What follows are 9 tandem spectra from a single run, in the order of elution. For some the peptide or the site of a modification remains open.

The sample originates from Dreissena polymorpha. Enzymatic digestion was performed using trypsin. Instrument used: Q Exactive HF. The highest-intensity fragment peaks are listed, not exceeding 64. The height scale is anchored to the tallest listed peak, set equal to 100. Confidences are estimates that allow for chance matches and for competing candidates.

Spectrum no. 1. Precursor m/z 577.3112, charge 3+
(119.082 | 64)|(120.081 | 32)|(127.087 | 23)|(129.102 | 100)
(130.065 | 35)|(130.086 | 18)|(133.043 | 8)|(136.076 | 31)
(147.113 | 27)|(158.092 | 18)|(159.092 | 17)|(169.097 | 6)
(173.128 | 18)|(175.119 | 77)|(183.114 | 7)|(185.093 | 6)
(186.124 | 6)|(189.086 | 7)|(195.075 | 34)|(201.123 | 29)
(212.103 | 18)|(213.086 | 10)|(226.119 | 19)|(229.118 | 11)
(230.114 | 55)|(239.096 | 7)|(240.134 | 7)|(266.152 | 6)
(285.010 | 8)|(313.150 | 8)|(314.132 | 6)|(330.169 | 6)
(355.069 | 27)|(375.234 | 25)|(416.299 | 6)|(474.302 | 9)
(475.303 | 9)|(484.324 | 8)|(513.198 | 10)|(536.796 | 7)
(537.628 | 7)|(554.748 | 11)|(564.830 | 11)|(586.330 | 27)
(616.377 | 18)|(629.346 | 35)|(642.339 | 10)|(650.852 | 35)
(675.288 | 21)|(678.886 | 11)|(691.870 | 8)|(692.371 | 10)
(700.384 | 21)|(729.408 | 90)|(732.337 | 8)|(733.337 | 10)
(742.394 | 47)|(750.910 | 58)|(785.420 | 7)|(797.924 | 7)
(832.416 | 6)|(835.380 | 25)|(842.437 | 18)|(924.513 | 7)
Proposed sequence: none found

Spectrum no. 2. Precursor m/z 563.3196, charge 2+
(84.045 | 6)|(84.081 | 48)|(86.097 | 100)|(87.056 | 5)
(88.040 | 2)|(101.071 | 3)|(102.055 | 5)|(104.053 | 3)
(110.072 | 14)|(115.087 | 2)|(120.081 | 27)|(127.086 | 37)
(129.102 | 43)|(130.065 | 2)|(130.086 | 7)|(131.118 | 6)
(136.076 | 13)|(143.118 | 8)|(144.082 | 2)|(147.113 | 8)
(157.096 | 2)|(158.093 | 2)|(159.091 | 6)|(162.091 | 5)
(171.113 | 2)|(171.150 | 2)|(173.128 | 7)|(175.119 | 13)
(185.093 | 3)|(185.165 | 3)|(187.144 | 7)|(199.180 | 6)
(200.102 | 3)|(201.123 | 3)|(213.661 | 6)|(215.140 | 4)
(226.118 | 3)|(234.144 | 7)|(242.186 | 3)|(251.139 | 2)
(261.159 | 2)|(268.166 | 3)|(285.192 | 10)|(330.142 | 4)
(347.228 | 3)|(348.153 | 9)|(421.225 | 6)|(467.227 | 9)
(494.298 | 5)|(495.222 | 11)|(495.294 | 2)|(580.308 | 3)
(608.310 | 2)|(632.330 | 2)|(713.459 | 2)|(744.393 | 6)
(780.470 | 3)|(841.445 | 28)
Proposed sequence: LK[+43.0058]PSYFLSK, probability 0.55 / [+43.0058]-LKPSYFLSK, probability 0.35
From protein: Glycerol-3-phosphate dehydrogenase (DPMN_189351, A0A9D4DUQ8)
Position in protein: 190-198
Species: Dreissena polymorpha
Assigned peaks (top candidate): 84.081 (Imm-K-NH3) | 86.097 (Imm-L/I) | 120.081 (Imm-F) | 129.102 (y1-H2O) | 130.086 (y1-NH3) | 136.076 (Imm-Y) | 147.113 (y1) | 157.096 (PS-CO internal) | 173.128 (LS-CO internal) | 185.093 (PS internal) | 201.123 (LS internal) | 234.144 (y2) | 261.159 (FL internal) | 268.166 (b2-NH3) | 285.192 (b2) | 330.142 (PSY-H2O internal) | 347.228 (y3) | 348.153 (PSY internal) | 421.225 (y7²⁺) | 494.298 (y4) | 495.222 (PSYF internal) | 608.310 (PSYFL internal) | 744.393 (y6) | 841.445 (y7)

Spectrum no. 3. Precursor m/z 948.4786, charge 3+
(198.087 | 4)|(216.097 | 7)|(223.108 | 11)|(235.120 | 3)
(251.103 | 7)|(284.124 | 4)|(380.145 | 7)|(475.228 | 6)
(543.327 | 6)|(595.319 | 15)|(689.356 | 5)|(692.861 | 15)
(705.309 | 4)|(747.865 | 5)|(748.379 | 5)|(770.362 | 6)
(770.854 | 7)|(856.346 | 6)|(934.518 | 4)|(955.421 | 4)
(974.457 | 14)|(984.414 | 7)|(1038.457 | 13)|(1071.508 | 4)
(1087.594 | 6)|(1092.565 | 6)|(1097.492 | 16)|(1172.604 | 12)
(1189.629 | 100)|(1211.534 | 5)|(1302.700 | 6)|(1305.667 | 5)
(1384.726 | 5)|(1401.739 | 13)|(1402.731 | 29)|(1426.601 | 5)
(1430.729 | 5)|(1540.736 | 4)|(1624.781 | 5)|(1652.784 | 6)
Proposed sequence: AADDDRPDQINTNLLPSAQFNKLER via the M+2 peak, probability 0.90
Theoretical neutral mass: 2840.4053 Da
From protein: NADH dehydrogenase [ubiquinone] 1 beta subcomplex subunit 10 (DPMN_024035, A0A9D4RBX6)
Position in protein: 2-26
Species: Dreissena polymorpha
Assigned peaks: 198.087 (NT-H2O internal) | 216.097 (NT internal) | 595.319 (y10²⁺) | 705.309 (b13-NH3²⁺) | 770.362 (b14²⁺) | 856.346 (b8) | 934.518 (y7) | 984.414 (b9) | 1092.565 (y9) | 1097.492 (b10) | 1172.604 (y10-NH3) | 1189.629 (y10) | 1211.534 (b11) | 1302.700 (y11) | 1426.601 (b13) | 1652.784 (b15)

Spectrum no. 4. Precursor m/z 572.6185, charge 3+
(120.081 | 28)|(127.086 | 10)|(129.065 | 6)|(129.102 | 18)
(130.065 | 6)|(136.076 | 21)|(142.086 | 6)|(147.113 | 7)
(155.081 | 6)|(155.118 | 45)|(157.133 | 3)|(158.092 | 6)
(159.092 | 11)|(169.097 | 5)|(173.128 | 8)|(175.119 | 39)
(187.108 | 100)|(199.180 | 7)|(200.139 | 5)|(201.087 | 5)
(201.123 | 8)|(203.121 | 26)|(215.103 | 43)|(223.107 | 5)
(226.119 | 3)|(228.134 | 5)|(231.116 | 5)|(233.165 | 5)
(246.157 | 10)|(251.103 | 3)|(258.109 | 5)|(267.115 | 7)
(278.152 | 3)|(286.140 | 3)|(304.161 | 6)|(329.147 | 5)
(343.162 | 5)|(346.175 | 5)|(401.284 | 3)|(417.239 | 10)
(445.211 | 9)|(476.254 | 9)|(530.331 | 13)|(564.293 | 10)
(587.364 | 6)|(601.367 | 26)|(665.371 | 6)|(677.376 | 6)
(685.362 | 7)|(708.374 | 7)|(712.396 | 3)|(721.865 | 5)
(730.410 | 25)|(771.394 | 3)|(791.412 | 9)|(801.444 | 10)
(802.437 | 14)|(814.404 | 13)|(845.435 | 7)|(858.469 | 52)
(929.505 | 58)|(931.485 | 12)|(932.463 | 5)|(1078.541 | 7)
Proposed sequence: not identified

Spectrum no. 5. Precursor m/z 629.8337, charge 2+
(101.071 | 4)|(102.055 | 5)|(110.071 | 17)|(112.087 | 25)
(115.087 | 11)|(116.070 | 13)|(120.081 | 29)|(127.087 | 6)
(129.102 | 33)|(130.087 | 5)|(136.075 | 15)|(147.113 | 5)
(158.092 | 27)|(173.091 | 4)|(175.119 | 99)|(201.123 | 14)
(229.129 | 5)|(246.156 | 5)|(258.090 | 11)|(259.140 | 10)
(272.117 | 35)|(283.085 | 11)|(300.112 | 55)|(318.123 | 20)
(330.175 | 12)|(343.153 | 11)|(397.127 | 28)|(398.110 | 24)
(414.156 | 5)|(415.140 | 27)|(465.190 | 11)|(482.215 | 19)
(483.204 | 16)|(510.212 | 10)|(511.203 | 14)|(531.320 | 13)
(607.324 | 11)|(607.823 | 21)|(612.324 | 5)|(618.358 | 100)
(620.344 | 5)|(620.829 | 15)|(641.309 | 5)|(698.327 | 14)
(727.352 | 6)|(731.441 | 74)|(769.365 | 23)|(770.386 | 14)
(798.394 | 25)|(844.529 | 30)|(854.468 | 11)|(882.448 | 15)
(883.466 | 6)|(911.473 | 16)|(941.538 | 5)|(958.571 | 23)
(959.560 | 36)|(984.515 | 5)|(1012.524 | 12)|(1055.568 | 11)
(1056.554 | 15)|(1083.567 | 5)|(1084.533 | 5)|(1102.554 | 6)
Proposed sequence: C[+39.9949]RDIIGALTTR, probability 0.75
Assigned peaks: 112.087 (Imm-R-NH3) | 158.092 (y1-NH3) | 175.119 (y1) | 259.140 (y2-NH3) | 272.117 (a2) | 283.085 (b2-NH3) | 300.112 (b2) | 397.127 (b3-H2O) | 398.110 (b3-NH3) | 415.140 (b3) | 510.212 (b4-H2O) | 511.203 (b4-NH3) | 618.358 (y6) | 620.829 (precursor-H2O²⁺) | 641.309 (b5) | 698.327 (b6) | 731.441 (y7) | 769.365 (b7) | 844.529 (y8) | 882.448 (b8) | 941.538 (y9-H2O) | 959.560 (y9) | 1056.554 (a10) | 1084.533 (b10)

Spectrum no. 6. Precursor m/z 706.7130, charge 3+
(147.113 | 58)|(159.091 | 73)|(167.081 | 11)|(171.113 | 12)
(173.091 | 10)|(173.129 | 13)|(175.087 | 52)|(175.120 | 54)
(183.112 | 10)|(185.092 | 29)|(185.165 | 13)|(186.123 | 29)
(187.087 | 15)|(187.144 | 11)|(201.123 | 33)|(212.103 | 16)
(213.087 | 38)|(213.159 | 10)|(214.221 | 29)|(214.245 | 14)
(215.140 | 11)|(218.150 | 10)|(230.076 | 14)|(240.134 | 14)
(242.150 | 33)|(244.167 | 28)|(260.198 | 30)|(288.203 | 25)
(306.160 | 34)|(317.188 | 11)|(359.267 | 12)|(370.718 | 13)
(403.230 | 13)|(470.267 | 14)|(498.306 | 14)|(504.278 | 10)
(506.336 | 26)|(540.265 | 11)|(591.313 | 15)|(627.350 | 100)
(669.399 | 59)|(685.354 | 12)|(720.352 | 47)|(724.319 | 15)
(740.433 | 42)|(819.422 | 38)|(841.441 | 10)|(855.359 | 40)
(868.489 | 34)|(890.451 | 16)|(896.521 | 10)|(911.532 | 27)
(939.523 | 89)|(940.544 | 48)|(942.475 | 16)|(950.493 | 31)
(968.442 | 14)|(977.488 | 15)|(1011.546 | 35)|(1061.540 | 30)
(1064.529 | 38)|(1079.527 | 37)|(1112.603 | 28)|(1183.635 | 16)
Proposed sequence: RDLLELQALSSAVESTGQAK via the M+2 peak, probability 0.99
Theoretical neutral mass: 2115.1172 Da
From protein: Major vault protein (DPMN_006608, A0A9D4MVN2)
Position in protein: 694-713
Species: Dreissena polymorpha
Assigned peaks: 147.113 (y1) | 201.123 (y2-NH3) | 218.150 (y2) | 370.718 (b6²⁺) | 403.230 (y4) | 470.267 (b8²⁺) | 498.306 (b4) | 504.278 (y5) | 591.313 (y6) | 627.350 (b5) | 720.352 (y7) | 740.433 (b6) | 819.422 (y8) | 868.489 (b7) | 890.451 (y9) | 911.532 (a8) | 939.523 (b8) | 977.488 (y10) | 1064.529 (y11)

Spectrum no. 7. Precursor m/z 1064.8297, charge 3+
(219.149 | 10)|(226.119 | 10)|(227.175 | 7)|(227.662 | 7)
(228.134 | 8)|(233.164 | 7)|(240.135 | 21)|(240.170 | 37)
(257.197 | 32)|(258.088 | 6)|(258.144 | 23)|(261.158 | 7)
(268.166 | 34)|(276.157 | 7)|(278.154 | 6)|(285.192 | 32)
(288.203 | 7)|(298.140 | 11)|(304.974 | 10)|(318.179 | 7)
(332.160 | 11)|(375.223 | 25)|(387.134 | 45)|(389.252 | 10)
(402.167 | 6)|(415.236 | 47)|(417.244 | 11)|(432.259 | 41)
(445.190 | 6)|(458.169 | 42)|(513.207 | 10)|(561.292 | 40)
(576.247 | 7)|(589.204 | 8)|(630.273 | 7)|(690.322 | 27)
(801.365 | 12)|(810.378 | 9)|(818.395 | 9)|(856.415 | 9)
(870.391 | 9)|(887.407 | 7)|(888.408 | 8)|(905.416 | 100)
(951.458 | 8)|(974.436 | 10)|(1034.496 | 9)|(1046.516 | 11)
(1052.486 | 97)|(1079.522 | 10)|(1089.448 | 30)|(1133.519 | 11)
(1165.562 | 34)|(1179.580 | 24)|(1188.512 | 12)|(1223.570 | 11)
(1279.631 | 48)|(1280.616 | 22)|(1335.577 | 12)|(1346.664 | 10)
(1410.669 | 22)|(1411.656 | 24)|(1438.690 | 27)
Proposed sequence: K[+43.0058]LFVGGVKDGDTEDDYMNLFSQEGEVEK, probability 0.35
Assigned peaks: 228.134 (NL internal) | 233.164 (LF-CO internal) | 257.197 (a2) | 258.144 (y2-H2O) | 261.158 (LF internal) | 268.166 (b2-NH3) | 276.157 (y2) | 285.192 (b2) | 375.223 (y3) | 415.236 (b3-NH3) | 432.259 (b3) | 561.292 (y5) | 690.322 (y6) | 801.365 (y7-NH3) | 810.378 (b15²⁺) | 818.395 (y7) | 887.407 (y8-H2O) | 888.408 (y8-NH3) | 905.416 (y8) | 1034.496 (y9-H2O) | 1052.486 (y9) | 1165.562 (y10) | 1279.631 (y11) | 1410.669 (y12)

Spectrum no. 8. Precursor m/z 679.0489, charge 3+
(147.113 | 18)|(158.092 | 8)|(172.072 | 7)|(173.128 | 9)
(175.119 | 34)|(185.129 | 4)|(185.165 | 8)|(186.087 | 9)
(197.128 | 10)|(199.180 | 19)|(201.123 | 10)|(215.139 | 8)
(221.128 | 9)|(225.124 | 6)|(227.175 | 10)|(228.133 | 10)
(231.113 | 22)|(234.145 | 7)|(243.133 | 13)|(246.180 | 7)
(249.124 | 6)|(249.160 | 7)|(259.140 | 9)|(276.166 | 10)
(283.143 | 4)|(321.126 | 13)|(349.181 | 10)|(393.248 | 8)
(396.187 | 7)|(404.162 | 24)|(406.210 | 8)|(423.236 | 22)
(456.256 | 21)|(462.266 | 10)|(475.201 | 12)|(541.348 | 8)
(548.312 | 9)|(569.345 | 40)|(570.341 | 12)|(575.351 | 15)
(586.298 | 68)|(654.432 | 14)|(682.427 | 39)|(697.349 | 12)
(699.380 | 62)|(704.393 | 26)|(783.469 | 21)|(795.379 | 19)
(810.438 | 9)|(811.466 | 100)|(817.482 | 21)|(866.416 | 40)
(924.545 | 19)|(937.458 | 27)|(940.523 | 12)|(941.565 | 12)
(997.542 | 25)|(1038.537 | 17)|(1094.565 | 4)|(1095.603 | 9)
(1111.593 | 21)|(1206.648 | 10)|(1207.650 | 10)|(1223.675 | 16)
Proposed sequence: unknown

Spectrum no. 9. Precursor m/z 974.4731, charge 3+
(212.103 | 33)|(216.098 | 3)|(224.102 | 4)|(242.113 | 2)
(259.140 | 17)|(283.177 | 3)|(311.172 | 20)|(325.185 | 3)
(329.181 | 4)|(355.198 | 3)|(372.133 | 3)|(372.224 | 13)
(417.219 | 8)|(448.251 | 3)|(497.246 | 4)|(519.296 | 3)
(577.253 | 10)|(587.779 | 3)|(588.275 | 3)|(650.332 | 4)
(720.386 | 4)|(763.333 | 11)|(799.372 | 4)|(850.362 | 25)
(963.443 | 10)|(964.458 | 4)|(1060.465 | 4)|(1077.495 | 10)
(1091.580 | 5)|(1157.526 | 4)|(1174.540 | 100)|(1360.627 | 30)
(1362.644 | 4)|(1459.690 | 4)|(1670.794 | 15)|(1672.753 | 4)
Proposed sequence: SK[+43.0058]IFMITNLC[+57.0215]PNVWPNLSWC[+57.0215]NQR, probability 0.85
Theoretical neutral mass: 2920.3935 Da
Precursor error: +1.4 ppm
From protein: Cellulase (DPMN_050895, A0A9D4HNF6)
Position in protein: 113-135
Species: Dreissena polymorpha
Assigned peaks: 212.103 (PN internal) | 216.098 (TN internal) | 242.113 (b2-NH3) | 259.140 (b2) | 311.172 (PNV internal) | 325.185 (PNL internal) | 329.181 (ITN internal) | 355.198 (b3-NH3) | 372.133 (C[+57.0215]PN internal) | 372.224 (b3) | 417.219 (y3) | 519.296 (b4) | 577.253 (y4) | 587.779 (y9²⁺) | 650.332 (b5) | 763.333 (y5) | 850.362 (y6) | 963.443 (y7) | 1060.465 (y8-NH3) | 1077.495 (y8) | 1091.580 (b9) | 1157.526 (y9-NH3) | 1174.540 (y9) | 1360.627 (y10) | 1459.690 (y11) | 1670.794 (y13)